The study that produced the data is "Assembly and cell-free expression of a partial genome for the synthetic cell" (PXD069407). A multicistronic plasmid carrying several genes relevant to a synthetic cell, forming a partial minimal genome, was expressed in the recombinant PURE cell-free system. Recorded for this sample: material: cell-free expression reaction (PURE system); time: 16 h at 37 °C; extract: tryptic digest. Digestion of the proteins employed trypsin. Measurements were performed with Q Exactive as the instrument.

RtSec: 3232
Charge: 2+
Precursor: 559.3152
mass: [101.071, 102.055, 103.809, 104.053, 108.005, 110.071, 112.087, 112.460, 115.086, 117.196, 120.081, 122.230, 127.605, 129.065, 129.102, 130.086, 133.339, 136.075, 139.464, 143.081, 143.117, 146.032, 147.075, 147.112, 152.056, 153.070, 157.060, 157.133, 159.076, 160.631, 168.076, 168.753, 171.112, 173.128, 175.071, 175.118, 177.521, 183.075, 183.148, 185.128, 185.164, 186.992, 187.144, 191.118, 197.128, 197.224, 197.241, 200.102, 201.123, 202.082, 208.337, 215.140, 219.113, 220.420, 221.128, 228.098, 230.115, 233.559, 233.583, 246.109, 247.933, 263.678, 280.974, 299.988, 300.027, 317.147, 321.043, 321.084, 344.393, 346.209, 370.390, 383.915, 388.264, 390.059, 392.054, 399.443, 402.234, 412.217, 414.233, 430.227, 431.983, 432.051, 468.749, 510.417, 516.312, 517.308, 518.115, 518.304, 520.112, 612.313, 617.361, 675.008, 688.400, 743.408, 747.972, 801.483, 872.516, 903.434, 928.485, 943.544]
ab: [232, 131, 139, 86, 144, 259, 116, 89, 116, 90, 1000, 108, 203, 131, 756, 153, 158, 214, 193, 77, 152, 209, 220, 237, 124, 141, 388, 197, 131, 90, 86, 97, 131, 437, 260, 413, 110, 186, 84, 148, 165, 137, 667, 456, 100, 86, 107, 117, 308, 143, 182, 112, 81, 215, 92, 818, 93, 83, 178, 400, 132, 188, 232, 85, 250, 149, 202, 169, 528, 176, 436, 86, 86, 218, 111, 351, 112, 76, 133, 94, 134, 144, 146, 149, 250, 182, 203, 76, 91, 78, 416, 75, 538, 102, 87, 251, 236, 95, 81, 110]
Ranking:
#1 SSAAIATGLAQK (confidence 99%)
Modified residues: none
Calculated monoisotopic mass: 1116.6139 Da
Error: +1.8 ppm
Intensity explained: 30%
Bonds covered: 8 of 11
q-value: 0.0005
Protein match: Septum site-determining protein MinD (minD, P0AEZ5)
Location: 19-30
Fragment assignments:
147.112,y1 +K
346.209,y3 +AQ
516.312,y5 +GL
617.361,y6 +T
688.400,y7 +A
801.483,y8 +I
872.516,y9 +A
943.544,y10 +A
175.071,b2 +SS
246.109,b3 +A
317.147,b4 +A
430.227,b5 +I
129.102,y1-H2O
130.086,y1-NH3
157.060,b2-H2O
228.098,b3-H2O
412.217,b5-H2O
147.075,a2
402.234,a5
230.115,internal SAA
101.071,Imm-Q